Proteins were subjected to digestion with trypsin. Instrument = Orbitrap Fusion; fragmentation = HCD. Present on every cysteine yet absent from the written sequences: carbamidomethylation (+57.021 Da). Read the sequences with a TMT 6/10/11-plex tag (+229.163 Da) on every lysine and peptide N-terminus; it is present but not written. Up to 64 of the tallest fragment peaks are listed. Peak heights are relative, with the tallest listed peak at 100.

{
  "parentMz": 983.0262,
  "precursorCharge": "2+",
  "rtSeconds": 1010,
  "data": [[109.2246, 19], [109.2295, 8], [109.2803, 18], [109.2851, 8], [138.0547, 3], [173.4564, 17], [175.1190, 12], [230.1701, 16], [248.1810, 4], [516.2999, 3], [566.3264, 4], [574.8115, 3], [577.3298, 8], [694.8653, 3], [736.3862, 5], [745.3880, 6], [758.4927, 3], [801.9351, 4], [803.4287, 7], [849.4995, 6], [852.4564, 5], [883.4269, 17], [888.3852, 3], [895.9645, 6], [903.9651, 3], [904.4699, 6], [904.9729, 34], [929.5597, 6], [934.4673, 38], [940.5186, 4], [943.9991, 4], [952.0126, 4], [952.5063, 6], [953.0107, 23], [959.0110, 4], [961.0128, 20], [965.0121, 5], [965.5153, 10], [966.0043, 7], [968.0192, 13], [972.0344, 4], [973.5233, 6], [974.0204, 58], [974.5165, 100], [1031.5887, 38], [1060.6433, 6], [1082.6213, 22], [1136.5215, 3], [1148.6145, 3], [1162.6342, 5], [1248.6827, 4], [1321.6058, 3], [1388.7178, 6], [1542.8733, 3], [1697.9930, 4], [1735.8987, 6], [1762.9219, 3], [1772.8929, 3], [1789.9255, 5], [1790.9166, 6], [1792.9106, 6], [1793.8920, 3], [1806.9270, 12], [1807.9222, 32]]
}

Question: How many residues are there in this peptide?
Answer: 14 residues long.

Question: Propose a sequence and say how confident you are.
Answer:
1. GKNASDMPETITSR (very strong, 99%)

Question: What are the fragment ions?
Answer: {"175.1190": "y_1", "230.1701": "whole tag", "577.3298": "y_5", "694.8653": "b_9++", "736.3862": "b_10-H2O++", "745.3880": "b_10++", "758.4927": "b_3", "801.9351": "b_11++", "803.4287": "y_7", "852.4564": "b_12++", "895.9645": "b_13++", "934.4673": "y_8", "974.0204": "prec-H2O++", "974.5165": "prec-NH3++", "1031.5887": "b_6", "1136.5215": "y_10", "1162.6342": "b_7", "1321.6058": "y_12", "1388.7178": "b_9", "1790.9166": "b_13"}

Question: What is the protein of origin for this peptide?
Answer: Signal peptide peptidase (HM13, Q8TCT9), residues 60 to 73.

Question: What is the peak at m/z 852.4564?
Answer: The ion at m/z 852.4564 is b_12++, corresponding to the first 12 residues (GKNASDMPETIT), charge 2+.